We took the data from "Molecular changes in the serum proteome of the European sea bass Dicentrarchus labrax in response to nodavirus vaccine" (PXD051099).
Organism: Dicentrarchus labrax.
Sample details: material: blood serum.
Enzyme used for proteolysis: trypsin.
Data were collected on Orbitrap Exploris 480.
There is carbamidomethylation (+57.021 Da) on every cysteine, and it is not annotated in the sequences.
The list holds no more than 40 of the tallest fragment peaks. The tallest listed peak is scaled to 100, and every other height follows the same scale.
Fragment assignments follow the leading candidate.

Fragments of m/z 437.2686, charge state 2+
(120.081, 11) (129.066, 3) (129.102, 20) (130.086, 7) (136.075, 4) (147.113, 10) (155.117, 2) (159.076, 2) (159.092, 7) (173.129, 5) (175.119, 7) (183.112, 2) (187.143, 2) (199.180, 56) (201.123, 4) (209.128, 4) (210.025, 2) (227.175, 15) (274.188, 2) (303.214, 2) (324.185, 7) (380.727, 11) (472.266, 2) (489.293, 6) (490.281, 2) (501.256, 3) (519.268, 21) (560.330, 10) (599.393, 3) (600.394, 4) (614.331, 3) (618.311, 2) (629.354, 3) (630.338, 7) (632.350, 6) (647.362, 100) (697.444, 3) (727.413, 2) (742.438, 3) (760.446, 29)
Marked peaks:
y1-H2O 129.10
y1-NH3 130.09
y1 147.11
internal SA 159.08
imm W 159.09
internal LS-CO 173.13
internal LS-H2O 183.11
a2 199.18
internal LS 201.12
b2 227.18
y2 303.21
y5++ 324.19
y6++ 380.73
y3-NH3 472.27
y3 489.29
internal SAWR 501.26
y4 560.33
y5-H2O 629.35
y5-NH3 630.34
y5 647.36
y6-H2O 742.44
y6 760.45
Proposed peptides:
1. ILSAWRK, probability 0.99
Monoisotopic mass: 872.5232 Da
Precursor error: -0.7 ppm
Share of listed intensity explained: 79%
Backbone bonds with an ion: 6 of 6
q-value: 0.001
From protein: EGF-like domain-containing protein (LOC127374539, A0A8C4H5Z3)
Position in protein: 155-161
Stretches of unproven order: none